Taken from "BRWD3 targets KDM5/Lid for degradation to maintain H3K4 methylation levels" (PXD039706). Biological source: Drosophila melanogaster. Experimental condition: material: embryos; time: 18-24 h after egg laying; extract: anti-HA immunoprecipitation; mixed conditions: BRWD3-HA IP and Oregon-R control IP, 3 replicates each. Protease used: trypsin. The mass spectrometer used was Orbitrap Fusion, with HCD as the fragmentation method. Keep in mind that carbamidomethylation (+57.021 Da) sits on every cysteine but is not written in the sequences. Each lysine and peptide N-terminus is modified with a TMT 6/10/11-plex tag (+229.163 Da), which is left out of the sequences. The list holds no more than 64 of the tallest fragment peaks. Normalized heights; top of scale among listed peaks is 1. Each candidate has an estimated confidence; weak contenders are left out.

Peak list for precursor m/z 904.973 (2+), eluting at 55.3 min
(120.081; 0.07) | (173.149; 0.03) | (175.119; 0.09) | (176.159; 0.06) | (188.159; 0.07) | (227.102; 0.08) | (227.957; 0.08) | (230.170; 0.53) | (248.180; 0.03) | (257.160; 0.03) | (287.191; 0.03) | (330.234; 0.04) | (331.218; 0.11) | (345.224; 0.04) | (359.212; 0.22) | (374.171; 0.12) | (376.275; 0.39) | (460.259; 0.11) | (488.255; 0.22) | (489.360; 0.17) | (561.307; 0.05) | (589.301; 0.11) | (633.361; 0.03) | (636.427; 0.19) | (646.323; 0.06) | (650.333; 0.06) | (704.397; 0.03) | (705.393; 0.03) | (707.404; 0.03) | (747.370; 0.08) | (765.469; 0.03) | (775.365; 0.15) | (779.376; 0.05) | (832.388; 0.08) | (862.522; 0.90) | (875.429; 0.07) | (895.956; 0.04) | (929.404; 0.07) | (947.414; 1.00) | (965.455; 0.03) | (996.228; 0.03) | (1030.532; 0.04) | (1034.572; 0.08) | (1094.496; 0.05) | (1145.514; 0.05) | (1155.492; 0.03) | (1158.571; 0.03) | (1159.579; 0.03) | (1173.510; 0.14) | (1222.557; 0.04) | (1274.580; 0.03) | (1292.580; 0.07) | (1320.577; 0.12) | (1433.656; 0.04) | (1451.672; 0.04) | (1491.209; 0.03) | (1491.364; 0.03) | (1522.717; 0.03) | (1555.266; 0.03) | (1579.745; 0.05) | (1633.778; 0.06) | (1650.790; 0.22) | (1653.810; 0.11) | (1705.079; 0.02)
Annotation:
  120.081 imm(F)
  227.102 int PE
  230.170 intact tag
  331.218 a1
  359.212 b1
  374.171 int PEF
  376.275 y1
  460.259 a2
  488.255 b2
  489.360 y2
  561.307 a3
  589.301 b3
  636.427 y3
  646.323 b4
  747.370 a5
  765.469 y4
  775.365 b5
  832.388 b6
  862.522 y5
  895.956 p-H2O^2
  929.404 b7-H2O
  947.414 b7
  1034.572 y7
  1145.514 a9
  1155.492 b9-H2O
  1173.510 b9
  1292.580 a10
  1320.577 b10
  1433.656 b11
ID: EETGEGDPEFIK, confident, 99%
Modifications: only the fixed ones; Formula: C74[13C]8H127N15[15N]2O28; Monoisotopic mass: 1807.9246 Da; Share of listed intensity explained: 76%; Bonds covered: 11 of 11; Protein's organism: Drosophila melanogaster; Measured neutral mass: 1807.931 Da; Order not fixed by the main ion series: none